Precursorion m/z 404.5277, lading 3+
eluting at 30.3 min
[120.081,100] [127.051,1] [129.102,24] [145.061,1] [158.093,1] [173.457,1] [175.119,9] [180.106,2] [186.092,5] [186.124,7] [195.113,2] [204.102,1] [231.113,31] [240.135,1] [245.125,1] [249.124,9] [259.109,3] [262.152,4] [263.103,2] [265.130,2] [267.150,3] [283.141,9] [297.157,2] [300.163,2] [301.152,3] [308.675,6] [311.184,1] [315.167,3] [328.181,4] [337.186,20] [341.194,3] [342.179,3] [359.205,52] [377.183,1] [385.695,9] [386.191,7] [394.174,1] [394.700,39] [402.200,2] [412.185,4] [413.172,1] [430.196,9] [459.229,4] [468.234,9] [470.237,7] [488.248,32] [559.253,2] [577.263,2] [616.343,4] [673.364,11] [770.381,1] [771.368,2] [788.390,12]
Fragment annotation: 175.119 (y1) | 262.152 (y2) | 359.205 (y3) | 180.106 (y3++) | 488.248 (y4) | 616.343 (y5) | 308.675 (y5++) | 673.364 (y6) | 337.186 (y6++) | 788.390 (y7) | 394.700 (y7++) | 468.234 (y8++) | 158.093 (y1-NH3) | 245.125 (y2-NH3) | 341.194 (y3-H2O) | 342.179 (y3-NH3) | 470.237 (y4-H2O) | 300.163 (y5-NH3++) | 328.181 (y6-H2O++) | 770.381 (y7-H2O) | 771.368 (y7-NH3) | 385.695 (y7-H2O++) | 386.191 (y7-NH3++) | 459.229 (y8-H2O++) | 259.109 (b2-H2O) | 249.124 (a2) | 186.124 (int. GK) | 263.103 (int. FN(deam)) | 297.157 (int. GKE-H2O) | 301.152 (int. N(deam)GK) | 315.167 (int. GKE) | 430.196 (int. N(deam)GKE) | 120.081 (imm F)
Peptide call: EFFN(deam)GKEPSR (tentative)
Observed mass: 1210.561 Da

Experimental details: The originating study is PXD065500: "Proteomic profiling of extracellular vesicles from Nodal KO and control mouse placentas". Sample organism: Mus musculus. Experimental condition: material: placental extracellular vesicles; time: embryonic day 10.5; extract: size exclusion chromatography EVs, gel band. Peptides were generated by digestion with trypsin. Instrument: Orbitrap Fusion.